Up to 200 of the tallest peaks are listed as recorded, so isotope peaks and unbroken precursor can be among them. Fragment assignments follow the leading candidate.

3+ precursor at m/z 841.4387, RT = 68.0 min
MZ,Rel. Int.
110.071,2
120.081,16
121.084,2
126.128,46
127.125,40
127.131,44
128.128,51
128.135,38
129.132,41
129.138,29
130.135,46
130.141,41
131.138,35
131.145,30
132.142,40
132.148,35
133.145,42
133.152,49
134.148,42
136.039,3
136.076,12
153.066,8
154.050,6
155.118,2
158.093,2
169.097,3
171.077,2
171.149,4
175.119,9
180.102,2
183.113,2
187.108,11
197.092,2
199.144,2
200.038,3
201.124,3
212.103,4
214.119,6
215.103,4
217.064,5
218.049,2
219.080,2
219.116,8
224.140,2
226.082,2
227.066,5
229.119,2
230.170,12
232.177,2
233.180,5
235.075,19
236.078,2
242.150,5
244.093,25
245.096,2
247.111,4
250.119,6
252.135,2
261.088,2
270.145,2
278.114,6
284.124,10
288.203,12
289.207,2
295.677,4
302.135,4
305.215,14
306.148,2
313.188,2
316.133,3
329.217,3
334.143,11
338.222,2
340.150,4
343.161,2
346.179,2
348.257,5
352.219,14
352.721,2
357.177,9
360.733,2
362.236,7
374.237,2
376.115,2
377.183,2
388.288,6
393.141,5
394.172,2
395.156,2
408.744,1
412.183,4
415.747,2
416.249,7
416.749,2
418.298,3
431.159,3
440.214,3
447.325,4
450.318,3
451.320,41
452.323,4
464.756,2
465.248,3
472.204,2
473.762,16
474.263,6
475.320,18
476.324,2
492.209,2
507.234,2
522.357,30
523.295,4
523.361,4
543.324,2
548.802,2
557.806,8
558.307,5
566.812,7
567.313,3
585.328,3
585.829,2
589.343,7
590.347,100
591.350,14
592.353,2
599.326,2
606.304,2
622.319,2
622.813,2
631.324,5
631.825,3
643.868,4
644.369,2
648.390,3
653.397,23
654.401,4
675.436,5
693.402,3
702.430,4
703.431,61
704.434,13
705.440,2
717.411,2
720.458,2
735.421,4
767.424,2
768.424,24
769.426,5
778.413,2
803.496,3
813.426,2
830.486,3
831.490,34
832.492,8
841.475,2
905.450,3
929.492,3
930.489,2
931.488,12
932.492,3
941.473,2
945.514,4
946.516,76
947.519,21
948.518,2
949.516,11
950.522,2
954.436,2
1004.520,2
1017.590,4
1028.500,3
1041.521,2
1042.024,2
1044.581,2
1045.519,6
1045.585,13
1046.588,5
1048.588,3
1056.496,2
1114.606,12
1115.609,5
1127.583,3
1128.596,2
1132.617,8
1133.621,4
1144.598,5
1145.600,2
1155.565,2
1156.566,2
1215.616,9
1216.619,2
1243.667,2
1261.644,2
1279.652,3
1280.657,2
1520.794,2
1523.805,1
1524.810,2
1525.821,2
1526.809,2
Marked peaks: 451.320 (y1 +K[TMTpro]); 522.357 (y2 +A); 653.397 (y3 +M); 768.424 (y4 +D); 931.488 (y5 +Y); 1144.598 (y7 +VN); 1243.667 (y8 +V); 362.236 (b1 +[TMTpro]-G); 475.320 (b2 +I); 590.347 (b3 +D); 703.431 (b4 +I); 831.490 (b5 +Q); 946.516 (b6 +D); 1045.585 (b7 +V); 1132.617 (b8 +S); 1279.652 (b9 +M[Oxidation]); 1028.500 (y6-NH3); 929.492 (b6-NH3); 1114.606 (b8-H2O); 1261.644 (b9-H2O); 447.325 (a2); 675.436 (a4); 803.496 (a5); 1017.590 (a7); 169.097 (VS-H2O internal); 171.149 (VV-CO internal); 187.108 (VS internal); 199.144 (VV internal); 201.124 (ID-CO internal); 214.119 (VN internal); 215.103 (DV internal); 217.064 (SM[Oxidation]-H2O internal); 219.116 (M[Oxidation]V-CO internal); 229.119 (ID internal); 235.075 (SM[Oxidation] internal); 242.150 (IQ internal); 244.093 (QD internal); 247.111 (M[Oxidation]V internal); 250.119 (NY-CO internal); 278.114 (NY internal); 284.124 (DVS-H2O internal); 302.135 (DVS internal); 313.188 (VVN internal); 316.133 (VSM[Oxidation]-H2O internal); 334.143 (VSM[Oxidation] internal); 343.161 (QDV internal); 346.179 (M[Oxidation]VV internal); 357.177 (DIQ internal); 377.183 (VNY internal); 393.141 (NYD internal); 472.204 (DIQD internal); 492.209 (VNYD internal); 136.076 (immonium Y); 305.215 (tag ion); 126.128 (reporter); 127.125 (reporter); 127.131 (reporter); 128.128 (reporter); 128.135 (reporter); 129.132 (reporter); 129.138 (reporter); 130.135 (reporter); 130.141 (reporter); 131.138 (reporter); 131.145 (reporter); 132.142 (reporter); 132.148 (reporter); 133.145 (reporter); 133.152 (reporter); 134.148 (reporter); 236.078 (SM[Oxidation] internal isotope); 245.096 (QD internal isotope); 452.323 (y1 isotope); 476.324 (b2 isotope); 523.361 (y2 isotope); 591.350 (b3 isotope); 592.353 (b3 2nd isotope); 654.401 (y3 isotope); 704.434 (b4 isotope); 705.440 (b4 2nd isotope); 769.426 (y4 isotope); 832.492 (b5 isotope); 930.489 (b6-NH3 isotope); 932.492 (y5 isotope); 947.519 (b6 isotope); 948.518 (b6 2nd isotope); 1046.588 (b7 isotope); 1115.609 (b8-H2O isotope); 1133.621 (b8 isotope); 1145.600 (y7 isotope); 1280.657 (b9 isotope)
Call: [TMTpro]-GIDIQDVSM[Oxidation]VVNYDMAK[TMTpro]
Posterior probability: 99%
Other possibilities: nothing close
Molecular formula: C97[13C]14H182N22[15N]4O35S2
Calculated mass: 2521.3053 Da
Bonds covered: 15 of 16
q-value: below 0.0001
Protein match: Probable ATP-dependent RNA helicase DDX23 (DDX23, Q9BUQ8)
Organism: Homo sapiens
Measured neutral mass: 2521.294 Da

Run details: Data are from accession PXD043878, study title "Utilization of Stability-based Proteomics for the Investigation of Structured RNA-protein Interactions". The sample analysed here came from Homo sapiens. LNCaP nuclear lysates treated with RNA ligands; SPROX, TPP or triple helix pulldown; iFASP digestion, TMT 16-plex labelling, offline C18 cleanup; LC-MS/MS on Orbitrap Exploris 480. Experimental condition: strain: LNCaP; material: nuclear lysate. Enzymatic digestion was performed using trypsin. Instrument: Orbitrap Exploris 480 (fragmentation by HCD).